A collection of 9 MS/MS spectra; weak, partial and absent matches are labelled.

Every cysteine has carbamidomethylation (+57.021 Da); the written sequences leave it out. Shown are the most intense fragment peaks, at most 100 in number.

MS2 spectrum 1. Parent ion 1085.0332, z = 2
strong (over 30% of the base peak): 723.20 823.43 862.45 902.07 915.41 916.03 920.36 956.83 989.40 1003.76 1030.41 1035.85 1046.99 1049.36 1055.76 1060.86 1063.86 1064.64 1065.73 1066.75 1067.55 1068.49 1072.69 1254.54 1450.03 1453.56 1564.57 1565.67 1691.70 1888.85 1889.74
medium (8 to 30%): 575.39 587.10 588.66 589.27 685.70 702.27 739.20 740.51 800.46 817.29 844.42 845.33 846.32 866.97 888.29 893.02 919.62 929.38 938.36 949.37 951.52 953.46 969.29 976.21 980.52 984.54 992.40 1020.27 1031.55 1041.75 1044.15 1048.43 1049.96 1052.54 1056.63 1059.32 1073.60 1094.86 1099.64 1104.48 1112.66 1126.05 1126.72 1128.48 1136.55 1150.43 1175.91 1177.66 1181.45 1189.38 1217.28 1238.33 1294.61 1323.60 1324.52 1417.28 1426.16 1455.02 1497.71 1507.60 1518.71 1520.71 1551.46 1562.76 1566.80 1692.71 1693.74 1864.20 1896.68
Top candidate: YFEYLEFFDAPSGPVFLK - probable
Modified residues: none
Calculated monoisotopic mass: 2168.0506 Da
Cleavages seen: 7 of 17
Peak annotations: y11 2+ = 589.27, a6 = 817.29, y8 = 844.42, y9 = 915.41, b7 = 992.40, y17 2+ = 1003.76, y10 = 1030.41, y10 iso1 = 1031.55, y11 = 1177.66, b9 = 1254.54, y12 = 1324.52, y13 = 1453.56

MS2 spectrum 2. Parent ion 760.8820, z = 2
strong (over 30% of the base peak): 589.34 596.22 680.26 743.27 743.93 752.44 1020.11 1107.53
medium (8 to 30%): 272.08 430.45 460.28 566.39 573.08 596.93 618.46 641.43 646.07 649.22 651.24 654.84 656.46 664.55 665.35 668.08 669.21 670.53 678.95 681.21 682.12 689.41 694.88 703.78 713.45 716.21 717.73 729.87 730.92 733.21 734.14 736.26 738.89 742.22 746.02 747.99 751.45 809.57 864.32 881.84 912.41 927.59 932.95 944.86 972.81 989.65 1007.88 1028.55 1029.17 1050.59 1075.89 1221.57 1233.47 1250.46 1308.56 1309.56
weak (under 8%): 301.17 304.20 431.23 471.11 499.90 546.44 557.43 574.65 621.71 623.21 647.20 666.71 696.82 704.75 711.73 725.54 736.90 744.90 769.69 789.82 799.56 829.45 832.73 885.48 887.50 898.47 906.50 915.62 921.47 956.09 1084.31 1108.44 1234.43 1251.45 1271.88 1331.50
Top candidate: not identified

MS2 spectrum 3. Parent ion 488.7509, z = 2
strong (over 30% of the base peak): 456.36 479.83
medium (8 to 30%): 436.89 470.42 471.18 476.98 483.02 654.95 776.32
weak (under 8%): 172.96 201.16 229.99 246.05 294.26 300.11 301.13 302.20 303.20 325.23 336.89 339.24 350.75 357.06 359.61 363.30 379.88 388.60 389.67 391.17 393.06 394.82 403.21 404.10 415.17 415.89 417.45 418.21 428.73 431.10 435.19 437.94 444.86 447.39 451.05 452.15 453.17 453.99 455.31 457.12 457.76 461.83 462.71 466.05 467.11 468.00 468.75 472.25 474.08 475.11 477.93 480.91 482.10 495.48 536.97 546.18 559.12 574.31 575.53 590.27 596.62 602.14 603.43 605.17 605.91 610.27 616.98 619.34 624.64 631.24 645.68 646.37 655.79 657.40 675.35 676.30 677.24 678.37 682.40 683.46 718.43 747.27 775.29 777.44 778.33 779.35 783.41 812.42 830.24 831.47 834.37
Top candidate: AETTAELNK - probable
Modified residues: none
Calculated monoisotopic mass: 975.4873 Da
Cleavages seen: 5 of 8
Peak annotations: b2 = 201.16, b3 = 302.20, b5-H2O = 456.36, b5 = 474.08, p-H2O 2+ = 479.83, y5 = 574.31, y6 = 675.35, y6 iso1 = 676.30, y7 = 776.32, y7 iso1 = 777.44, b8 = 830.24

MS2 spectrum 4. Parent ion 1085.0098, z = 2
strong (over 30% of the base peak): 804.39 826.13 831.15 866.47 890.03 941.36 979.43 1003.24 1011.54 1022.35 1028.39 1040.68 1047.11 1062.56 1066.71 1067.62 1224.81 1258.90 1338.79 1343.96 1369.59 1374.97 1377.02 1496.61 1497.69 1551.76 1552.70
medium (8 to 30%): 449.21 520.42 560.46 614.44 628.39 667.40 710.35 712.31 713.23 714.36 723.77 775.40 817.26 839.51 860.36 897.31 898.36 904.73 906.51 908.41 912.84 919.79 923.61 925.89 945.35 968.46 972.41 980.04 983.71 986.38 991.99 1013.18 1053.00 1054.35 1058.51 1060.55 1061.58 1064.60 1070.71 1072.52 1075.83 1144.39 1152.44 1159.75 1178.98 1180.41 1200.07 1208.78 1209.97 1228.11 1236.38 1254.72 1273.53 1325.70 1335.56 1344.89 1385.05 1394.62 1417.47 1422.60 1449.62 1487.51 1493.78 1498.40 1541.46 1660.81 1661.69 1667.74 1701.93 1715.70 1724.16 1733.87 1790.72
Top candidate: LFELDPDDTILALEDM[Oxidation]M[Oxidation]R - unlikely
Peak annotations: y5 = 713.23, y7 = 897.31, b8 = 945.35, b10 = 1159.75, y10 = 1224.81, b11-H2O = 1254.72, b12-H2O = 1325.70, b12 = 1343.96, b12 iso1 = 1344.89, y13 = 1551.76, y13 iso1 = 1552.70

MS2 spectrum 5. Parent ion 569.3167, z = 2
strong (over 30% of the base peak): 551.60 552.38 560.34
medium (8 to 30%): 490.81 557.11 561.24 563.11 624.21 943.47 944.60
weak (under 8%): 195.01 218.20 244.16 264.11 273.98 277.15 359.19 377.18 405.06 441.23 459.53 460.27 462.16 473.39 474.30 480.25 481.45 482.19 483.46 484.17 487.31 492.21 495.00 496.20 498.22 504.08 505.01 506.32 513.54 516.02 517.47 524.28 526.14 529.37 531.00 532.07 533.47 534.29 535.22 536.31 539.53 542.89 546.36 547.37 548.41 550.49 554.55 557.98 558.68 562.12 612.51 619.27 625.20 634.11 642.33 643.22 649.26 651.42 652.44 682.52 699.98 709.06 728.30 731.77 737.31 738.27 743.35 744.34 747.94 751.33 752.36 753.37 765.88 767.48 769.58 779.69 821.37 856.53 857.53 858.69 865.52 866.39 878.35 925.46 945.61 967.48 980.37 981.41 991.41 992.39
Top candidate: GHSLTPLDVAK - probable
Modified residues: none
Calculated monoisotopic mass: 1136.6190 Da
Cleavages seen: 5 of 10
Peak annotations: b2 = 195.01, b5 = 496.20, p-H2O 2+ = 560.34, y6 = 642.33, y7 = 743.35, y7 iso1 = 744.34, b8 = 821.37, y8 = 856.53, y9 = 943.47

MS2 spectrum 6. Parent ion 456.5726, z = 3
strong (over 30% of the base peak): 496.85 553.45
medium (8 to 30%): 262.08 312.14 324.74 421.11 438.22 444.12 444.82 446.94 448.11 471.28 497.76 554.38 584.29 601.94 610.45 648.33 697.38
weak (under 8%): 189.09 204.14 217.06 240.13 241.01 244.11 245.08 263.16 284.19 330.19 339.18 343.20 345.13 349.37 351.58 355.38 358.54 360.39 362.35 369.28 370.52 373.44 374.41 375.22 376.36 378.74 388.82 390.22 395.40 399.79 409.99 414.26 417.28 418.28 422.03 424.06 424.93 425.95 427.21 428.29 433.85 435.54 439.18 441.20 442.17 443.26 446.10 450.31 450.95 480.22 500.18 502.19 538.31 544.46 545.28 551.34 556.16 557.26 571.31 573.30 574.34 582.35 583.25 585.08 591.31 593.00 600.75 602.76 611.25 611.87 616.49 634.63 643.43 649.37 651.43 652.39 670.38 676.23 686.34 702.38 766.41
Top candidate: FNLSEKPAFEGK via the M+1 peak - probable
Modified residues: none
Calculated monoisotopic mass: 1365.6929 Da
Cleavages seen: 7 of 11
Peak annotations: y2 = 204.14, b2 = 262.08, y6 2+ = 324.74, b3 = 375.22, y4 = 480.22, y9 2+ = 496.85, y5 = 551.34, y10 2+ = 553.45, y11 2+ = 610.45, y6 = 648.33, y6 iso1 = 649.37

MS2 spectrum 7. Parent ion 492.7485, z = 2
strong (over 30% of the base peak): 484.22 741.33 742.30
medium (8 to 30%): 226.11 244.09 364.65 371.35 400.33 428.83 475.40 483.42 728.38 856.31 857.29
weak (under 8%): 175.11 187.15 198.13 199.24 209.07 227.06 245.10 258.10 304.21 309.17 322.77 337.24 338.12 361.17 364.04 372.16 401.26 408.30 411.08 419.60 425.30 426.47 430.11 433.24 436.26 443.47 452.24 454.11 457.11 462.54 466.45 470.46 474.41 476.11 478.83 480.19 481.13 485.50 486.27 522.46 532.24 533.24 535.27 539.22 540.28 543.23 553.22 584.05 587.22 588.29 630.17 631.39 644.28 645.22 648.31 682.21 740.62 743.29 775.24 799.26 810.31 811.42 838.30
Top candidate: KDPGPWER - probable
Modified residues: none
Calculated monoisotopic mass: 983.4825 Da
Cleavages seen: 5 of 7
Peak annotations: y1 = 175.11, b2-H2O = 226.11, b2 = 244.09, y2 = 304.21, y6 2+ = 371.35, y7 2+ = 428.83, p-H2O 2+ = 483.42, y5 = 644.28, y6 = 741.33, y6 iso1 = 742.30, b7 = 810.31, b7 iso1 = 811.42, y7 = 856.31, y7 iso1 = 857.29

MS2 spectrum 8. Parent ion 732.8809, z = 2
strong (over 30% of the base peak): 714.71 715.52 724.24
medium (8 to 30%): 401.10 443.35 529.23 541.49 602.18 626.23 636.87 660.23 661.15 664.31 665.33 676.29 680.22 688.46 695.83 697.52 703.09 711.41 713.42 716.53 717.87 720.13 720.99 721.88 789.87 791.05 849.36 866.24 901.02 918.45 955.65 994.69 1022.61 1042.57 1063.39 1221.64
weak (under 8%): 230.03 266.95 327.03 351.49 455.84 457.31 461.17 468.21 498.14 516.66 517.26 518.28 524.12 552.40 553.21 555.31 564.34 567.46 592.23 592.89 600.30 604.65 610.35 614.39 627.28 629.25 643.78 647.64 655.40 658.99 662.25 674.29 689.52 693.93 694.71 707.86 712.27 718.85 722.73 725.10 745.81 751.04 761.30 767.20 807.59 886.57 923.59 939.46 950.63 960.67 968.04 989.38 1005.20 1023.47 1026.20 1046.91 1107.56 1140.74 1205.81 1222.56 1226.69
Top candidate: no confident match

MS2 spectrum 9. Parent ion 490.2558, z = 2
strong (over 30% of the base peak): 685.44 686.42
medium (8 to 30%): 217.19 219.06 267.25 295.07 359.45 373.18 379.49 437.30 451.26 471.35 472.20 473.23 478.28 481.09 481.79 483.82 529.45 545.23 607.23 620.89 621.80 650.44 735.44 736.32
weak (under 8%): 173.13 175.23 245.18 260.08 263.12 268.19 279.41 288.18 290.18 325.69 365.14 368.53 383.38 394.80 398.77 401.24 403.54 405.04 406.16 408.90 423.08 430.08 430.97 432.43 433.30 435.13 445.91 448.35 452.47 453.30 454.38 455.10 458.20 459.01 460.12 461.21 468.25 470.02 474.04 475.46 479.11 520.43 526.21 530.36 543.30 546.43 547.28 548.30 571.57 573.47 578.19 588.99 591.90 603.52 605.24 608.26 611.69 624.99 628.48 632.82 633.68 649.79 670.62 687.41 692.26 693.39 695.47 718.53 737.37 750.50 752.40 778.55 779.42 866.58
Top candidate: LMQLGFDR - likely
Peak annotations: y1 = 175.23, a2 = 217.19, b2 = 245.18, y2 = 290.18, b3 = 373.18, y3 = 437.30, b4-H2O = 468.25, p-H2O 2+ = 481.09, b5 = 543.30, y5 = 607.23, y5 iso1 = 608.26, y6 = 735.44

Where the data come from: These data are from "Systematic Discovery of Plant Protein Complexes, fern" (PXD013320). The sample derives from Ceratopteris richardii. The peptides result from digestion with trypsin. Spectrometer: Orbitrap Fusion. Fragment tolerance: 0.5 m/z.